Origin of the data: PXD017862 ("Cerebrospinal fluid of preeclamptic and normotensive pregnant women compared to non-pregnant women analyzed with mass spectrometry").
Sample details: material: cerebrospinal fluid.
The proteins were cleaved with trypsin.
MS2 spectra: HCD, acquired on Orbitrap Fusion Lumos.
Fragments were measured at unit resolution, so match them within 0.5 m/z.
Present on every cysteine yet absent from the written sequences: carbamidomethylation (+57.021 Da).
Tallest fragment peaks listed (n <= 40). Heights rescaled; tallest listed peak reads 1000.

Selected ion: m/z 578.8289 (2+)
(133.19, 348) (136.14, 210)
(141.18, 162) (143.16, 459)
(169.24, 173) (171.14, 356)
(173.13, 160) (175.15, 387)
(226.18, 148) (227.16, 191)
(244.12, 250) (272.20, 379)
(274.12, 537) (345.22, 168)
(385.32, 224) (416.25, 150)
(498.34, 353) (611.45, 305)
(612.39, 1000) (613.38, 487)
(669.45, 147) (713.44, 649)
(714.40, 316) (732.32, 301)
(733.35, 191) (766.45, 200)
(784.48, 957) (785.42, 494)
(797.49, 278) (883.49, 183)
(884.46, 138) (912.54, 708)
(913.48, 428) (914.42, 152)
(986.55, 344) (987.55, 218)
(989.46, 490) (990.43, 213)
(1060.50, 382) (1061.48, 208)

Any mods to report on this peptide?
Nope.

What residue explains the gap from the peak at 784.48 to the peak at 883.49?
Difference 99.01, in line with valine (V) (residue mass 99.07).

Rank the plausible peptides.
LCVATPVQLR
Confidence: near certain

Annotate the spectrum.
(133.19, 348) [unknown] (136.14, 210) [unknown]
(141.18, 162) [unknown] (143.16, 459) [unknown]
(169.24, 173) [unknown] (171.14, 356) [unknown]
(173.13, 160) [unknown] (175.15, 387) [y1]
(226.18, 148) [unknown] (227.16, 191) [unknown]
(244.12, 250) [unknown] (272.20, 379) [unknown]
(274.12, 537) [b2] (345.22, 168) [a3]
(385.32, 224) [unknown] (416.25, 150) [y3]
(498.34, 353) [y4-NH3] (611.45, 305) [unknown]
(612.39, 1000) [y5] (613.38, 487) [y5 iso1]
(669.45, 147) [unknown] (713.44, 649) [y6]
(714.40, 316) [y6 iso1] (732.32, 301) [unknown]
(733.35, 191) [unknown] (766.45, 200) [y7-H2O]
(784.48, 957) [y7] (785.42, 494) [y7 iso1]
(797.49, 278) [unknown] (883.49, 183) [y8]
(884.46, 138) [unknown] (912.54, 708) [unknown]
(913.48, 428) [unknown] (914.42, 152) [unknown]
(986.55, 344) [unknown] (987.55, 218) [unknown]
(989.46, 490) [unknown] (990.43, 213) [unknown]
(1060.50, 382) [unknown] (1061.48, 208) [unknown]